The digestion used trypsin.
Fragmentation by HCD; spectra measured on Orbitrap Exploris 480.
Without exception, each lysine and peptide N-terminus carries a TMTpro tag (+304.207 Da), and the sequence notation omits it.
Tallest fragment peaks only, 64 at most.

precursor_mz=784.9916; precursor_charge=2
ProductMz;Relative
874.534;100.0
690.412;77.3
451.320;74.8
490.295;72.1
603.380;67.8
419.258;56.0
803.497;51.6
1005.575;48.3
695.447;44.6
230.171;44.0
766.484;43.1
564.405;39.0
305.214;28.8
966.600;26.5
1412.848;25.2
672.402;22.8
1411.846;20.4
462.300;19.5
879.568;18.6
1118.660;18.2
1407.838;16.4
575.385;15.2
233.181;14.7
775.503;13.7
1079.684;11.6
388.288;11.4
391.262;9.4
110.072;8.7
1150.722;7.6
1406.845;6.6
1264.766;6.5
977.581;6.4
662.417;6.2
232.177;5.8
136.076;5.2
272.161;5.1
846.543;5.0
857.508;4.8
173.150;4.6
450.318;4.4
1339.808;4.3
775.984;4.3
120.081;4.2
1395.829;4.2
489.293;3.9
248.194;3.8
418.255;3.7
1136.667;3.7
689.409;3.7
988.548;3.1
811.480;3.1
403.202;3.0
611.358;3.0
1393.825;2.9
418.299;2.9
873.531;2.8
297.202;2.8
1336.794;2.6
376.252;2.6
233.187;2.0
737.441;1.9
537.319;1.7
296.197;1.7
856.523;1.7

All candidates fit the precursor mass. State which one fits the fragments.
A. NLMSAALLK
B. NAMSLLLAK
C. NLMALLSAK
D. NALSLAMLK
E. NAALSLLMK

D, NALSLAMLK. b and y ions matched to peaks: 6 for A, 6 for B, 4 for C, 16 for D and 8 for E.

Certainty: 99%
Interpreted peaks:
272.161: internal ALS
305.214: cleaved tag
391.262: a1
403.202: internal SLAM
419.258: b1
451.320: y1
462.300: a2
490.295: b2
564.405: y2
575.385: a3
603.380: b3
662.417: a4
672.402: b4-H2O
690.412: b4
695.447: y3
766.484: y4
775.503: a5
775.984: precursor-H2O 2+
803.497: b5
846.543: a6
856.523: b6-H2O
857.508: b6-NH3
874.534: b6
879.568: y5
966.600: y6
977.581: a7
988.548: b7-NH3
1005.575: b7
1079.684: y7
1118.660: b8
1150.722: y8